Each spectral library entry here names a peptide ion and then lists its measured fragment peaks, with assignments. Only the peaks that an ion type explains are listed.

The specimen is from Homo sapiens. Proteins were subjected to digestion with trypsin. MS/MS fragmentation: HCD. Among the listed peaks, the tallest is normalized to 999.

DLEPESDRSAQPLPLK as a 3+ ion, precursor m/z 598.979
    784.416 / 158 <y(14)++ isotope>
    783.909 / 146 <y(14)++>
    775.405 / 94 <y(14)-H2O++ isotope>
    774.897 / 77 <y(14)-H2O++>
    719.388 / 738 <y(13)++>
    671.359 / 54 <y(12)++ isotope>
    670.861 / 46 <y(12)++>
    606.846 / 80 <y(11)++ isotope>
    606.341 / 80 <y(11)++>
    567.386 / 70 <y(5)>
    479.927 / 205 <y(13)+++>
    358.162 / 42 <b(3)>
    357.249 / 370 <y(3)>
    330.166 / 33 <a(3)>
    260.196 / 34 <y(2)>
    229.118 / 419 <b(2)>
    201.123 / 999 <a(2)>
    147.113 / 276 <y(1)>
    130.086 / 152 <y(1)-NH3>
    129.102 / 593 <y(1)-H2O>
    102.055 / 175 <Imm-E>
    101.071 / 125 <Imm-Q>
Conf.: 0.99